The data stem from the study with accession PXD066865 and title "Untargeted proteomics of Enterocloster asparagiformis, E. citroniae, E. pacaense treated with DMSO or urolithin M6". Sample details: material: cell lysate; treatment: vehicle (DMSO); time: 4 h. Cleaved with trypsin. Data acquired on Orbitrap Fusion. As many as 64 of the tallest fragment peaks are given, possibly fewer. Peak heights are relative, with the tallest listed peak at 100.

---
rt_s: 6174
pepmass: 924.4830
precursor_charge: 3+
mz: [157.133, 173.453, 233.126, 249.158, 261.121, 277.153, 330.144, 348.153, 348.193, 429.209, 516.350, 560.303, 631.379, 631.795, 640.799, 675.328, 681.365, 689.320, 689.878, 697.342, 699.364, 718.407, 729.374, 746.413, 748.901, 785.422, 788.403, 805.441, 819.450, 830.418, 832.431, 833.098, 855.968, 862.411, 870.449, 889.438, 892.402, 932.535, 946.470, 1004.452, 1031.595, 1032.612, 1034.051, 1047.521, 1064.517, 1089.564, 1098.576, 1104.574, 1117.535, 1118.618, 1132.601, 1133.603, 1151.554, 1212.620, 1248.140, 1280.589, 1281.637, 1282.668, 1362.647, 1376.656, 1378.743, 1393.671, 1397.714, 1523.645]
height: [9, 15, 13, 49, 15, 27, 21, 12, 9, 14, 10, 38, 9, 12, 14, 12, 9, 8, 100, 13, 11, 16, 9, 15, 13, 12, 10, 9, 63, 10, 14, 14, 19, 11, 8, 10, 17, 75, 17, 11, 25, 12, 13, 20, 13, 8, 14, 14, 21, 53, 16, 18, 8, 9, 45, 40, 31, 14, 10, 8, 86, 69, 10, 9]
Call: YIASETGKDVSELPYSVLTSDQLKK, 99%
PTMs: none
Chemical formula: C123H199N29O43
Explained intensity: 68%
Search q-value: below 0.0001
Protein: Diaminopropionate ammonia-lyase (dpaL, A0A3E2VBI3)
Protein's organism: Enterocloster citroniae
Residues the ladder does not order: Y1-I2, S4-E5, T6-V10, P14-Y15, Q22-K25
Annotation: y(4)+ at 516.350; y(5)+ at 631.379; y(6)+ at 718.407; y(7)+ at 819.450; y(8)+ at 932.535; y(9)+ at 1031.595; y(10)+ at 1118.618; y(12)+ at 1378.743; y(12)++ at 689.878; y(13)++ at 746.413; y(20)++ at 1104.574; y(22)++ at 1212.620; y(23)++ at 1248.140; y(23)+++ at 832.431; b(2)+ at 277.153; b(3)+ at 348.193; b(10)+ at 1064.517; b(11)+ at 1151.554; b(12)+ at 1280.589; b(12)++ at 640.799; b(13)+ at 1393.671; b(13)++ at 697.342; y(12)-NH3++ at 681.365; b(12)-H2O++ at 631.795; b(13)-NH3+ at 1376.656; b(16)-NH3++ at 862.411; a(2)+ at 249.158; int. PY-CO at 233.126; int. PY at 261.121; int. PYS-H2O at 330.144; int. PYS at 348.153; int. PYSVL at 560.303